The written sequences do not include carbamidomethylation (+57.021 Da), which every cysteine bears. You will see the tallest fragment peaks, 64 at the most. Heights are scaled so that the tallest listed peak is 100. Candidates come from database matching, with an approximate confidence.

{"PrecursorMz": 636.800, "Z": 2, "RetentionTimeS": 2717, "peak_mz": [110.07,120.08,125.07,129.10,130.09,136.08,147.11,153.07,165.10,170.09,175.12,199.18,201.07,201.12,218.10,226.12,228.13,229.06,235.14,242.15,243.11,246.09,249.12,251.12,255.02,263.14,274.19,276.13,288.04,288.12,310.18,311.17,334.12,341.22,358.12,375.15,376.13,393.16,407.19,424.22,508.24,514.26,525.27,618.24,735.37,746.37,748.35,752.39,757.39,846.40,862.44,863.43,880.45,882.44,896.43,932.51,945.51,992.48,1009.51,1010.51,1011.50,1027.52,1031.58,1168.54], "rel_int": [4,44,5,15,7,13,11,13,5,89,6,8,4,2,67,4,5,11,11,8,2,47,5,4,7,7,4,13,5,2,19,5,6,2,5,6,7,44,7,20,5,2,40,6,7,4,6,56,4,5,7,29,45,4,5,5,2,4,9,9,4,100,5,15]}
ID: NMFQNLTNYK
Chance of being right: 90%
Bonds covered: 7 of 9
Source protein: Protein 4.2 (EPB42, P16452)
Residues: 671-680
Precursor neutral mass: 1271.585 Da
Identified fragments:
immonium F 120.08
y1-H2O 129.10
y1-NH3 130.09
immonium Y 136.08
y1 147.11
a2 218.10
int. NL 228.13
b2-NH3 229.06
int. QN 243.11
b2 246.09
int. FQ 276.13
y2 310.18
b3-H2O 375.15
b3-NH3 376.13
b3 393.16
y3-NH3 407.19
y3 424.22
y4-NH3 508.24
y8 2+ 514.26
y4 525.27
b5-NH3 618.24
y6-NH3 735.37
b6 748.35
y6 752.39
y7-H2O 862.44
y7-NH3 863.43
y7 880.45
y8-H2O 1009.51
y8-H2O iso1 1010.51
y8 1027.52

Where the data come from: This one is from Homo sapiens. The technique used to fragment the peptides was HCD.